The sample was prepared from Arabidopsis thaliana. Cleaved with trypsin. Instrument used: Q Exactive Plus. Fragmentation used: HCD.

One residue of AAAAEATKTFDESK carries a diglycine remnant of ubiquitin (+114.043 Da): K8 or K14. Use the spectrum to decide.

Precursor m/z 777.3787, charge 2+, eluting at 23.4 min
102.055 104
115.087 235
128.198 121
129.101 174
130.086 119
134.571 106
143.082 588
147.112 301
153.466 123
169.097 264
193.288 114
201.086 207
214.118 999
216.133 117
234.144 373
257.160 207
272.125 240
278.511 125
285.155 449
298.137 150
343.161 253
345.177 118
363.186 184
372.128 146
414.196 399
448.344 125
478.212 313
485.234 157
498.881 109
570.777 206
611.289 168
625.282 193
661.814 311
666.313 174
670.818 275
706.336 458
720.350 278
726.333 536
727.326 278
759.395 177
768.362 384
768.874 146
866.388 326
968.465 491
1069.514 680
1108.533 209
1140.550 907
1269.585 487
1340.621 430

The modification is on K8: AAAAEATK(+114.04)TFDESK. The ions y2 at 234.144, y4 at 478.212 and y6 at 726.333 fit K8 and not K14.

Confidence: 99%
What each peak is: b3 214.118 | y9 1140.550 | y8 1069.514 | b2 143.082 | y6 726.333 | y7 968.465 | y10 1269.585 | y12^2 706.336 | b4 285.155 | y11 1340.621 | b5 414.196 | parent-H2O^2 768.362 | y2 234.144 | y4 478.212 | y11-H2O^2 661.814 | y1 147.112 | y11^2 670.818 | internal AAAE 343.161 | internal AAE 272.125 | a2 115.087 | internal AE 201.086 | a4 257.160 | y9^2 570.777 | y5 625.282 | y3 363.186 | y1-H2O 129.101 | b6 485.234 | y1-NH3 130.086 | y3-H2O 345.177 | y2-H2O 216.133 | E immonium 102.055